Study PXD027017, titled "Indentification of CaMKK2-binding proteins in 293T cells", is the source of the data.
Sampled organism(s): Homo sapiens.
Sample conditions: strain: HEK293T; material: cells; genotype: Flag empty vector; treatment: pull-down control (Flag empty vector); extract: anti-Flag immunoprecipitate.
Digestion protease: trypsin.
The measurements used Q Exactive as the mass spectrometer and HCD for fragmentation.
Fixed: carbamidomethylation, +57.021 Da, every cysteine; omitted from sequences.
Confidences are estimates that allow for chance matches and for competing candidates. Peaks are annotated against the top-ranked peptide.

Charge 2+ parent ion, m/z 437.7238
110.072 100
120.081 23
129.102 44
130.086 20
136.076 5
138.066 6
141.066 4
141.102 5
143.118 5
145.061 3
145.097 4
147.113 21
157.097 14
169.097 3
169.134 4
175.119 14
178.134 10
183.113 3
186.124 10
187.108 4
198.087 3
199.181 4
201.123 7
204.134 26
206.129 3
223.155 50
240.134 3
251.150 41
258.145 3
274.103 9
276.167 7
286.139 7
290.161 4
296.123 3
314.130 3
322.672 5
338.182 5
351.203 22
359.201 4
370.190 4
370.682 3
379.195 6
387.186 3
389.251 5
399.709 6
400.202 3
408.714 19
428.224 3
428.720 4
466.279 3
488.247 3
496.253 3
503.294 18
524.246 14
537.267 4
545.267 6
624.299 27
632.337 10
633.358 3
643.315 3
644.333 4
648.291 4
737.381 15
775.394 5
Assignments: [(147.113, "y1 +K"), (204.134, "y2 +G"), (351.203, "y3 +F"), (537.267, "y5 +GE"), (624.299, "y6 +S"), (737.381, "y7 +L"), (251.150, "b2 +HL"), (338.182, "b3 +S"), (524.246, "b5 +GE"), (129.102, "y1-H2O"), (130.086, "y1-NH3"), (186.124, "y2-H2O"), (187.108, "y2-NH3"), (223.155, "a2"), (496.253, "a5"), (428.720, "prec-H2O^2"), (145.061, "SG internal"), (183.113, "LS-H2O internal"), (201.123, "LS internal"), (240.134, "LSG-H2O internal"), (258.145, "LSG internal"), (274.103, "SGE internal"), (387.186, "LSGE internal"), (110.072, "imm. H"), (120.081, "imm. F")]
Suggested sequence: HLSGEFGK (prob. 99%)
PTMs: none
Elemental formula: C39H59N11O12
Precursor mass error: -1.6 ppm
Explained intensity: 67%
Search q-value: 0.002
Protein's organism: Homo sapiens